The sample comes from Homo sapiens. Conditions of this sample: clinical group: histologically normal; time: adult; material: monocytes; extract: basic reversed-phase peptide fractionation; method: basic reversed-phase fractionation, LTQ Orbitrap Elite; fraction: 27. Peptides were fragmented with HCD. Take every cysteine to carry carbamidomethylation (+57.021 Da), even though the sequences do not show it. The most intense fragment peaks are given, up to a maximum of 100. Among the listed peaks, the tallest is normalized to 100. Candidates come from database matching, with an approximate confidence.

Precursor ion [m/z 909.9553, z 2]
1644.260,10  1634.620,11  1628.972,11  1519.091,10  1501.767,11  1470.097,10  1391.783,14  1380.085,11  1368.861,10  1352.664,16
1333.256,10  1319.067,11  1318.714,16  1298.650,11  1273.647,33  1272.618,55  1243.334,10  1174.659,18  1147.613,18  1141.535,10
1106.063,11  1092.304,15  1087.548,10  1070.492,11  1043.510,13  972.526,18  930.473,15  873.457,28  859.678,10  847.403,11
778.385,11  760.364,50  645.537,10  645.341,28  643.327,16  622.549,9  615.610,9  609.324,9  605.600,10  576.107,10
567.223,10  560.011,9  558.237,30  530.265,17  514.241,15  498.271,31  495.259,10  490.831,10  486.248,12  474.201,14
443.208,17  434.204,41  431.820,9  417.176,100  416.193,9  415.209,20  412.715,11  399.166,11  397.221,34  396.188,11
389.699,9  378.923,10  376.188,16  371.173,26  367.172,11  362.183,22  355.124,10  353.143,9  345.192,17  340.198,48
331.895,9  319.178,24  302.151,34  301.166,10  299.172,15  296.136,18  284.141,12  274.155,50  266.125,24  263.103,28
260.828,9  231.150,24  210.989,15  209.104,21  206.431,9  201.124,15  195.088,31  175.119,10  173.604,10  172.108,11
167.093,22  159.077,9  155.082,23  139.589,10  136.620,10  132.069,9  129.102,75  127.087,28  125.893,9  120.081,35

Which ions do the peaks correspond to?
340.198 (y3) | 397.221 (y4) | 498.271 (y5) | 645.341 (y6) | 760.364 (y7) | 873.457 (y8) | 972.526 (y9) | 1087.548 (y10) | 1272.618 (y12) | 172.108 (b1) | 319.178 (b2) | 434.204 (b3) | 847.403 (b7) | 301.166 (b2-H2O) | 302.151 (b2-NH3) | 416.193 (b3-H2O) | 417.176 (b3-NH3) | 530.265 (b4-NH3) | 266.125 (internal GHA) | 296.136 (internal TGH) | 299.172 (internal LGQ) | 367.172 (internal TGHA) | 376.188 (internal FDL) | 443.208 (internal FTGH) | 120.081 (F immonium)

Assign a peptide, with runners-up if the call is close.
[+43.0058]-KFDLGQDVIDFTGHAL
ID confidence: 0.99

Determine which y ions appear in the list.
y3, y4, y5, y6, y7, y8, y9, y10 and y12.

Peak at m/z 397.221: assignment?
Peak at m/z 397.221, assigned y4: the last 4 residues (GHAL), charge 1+.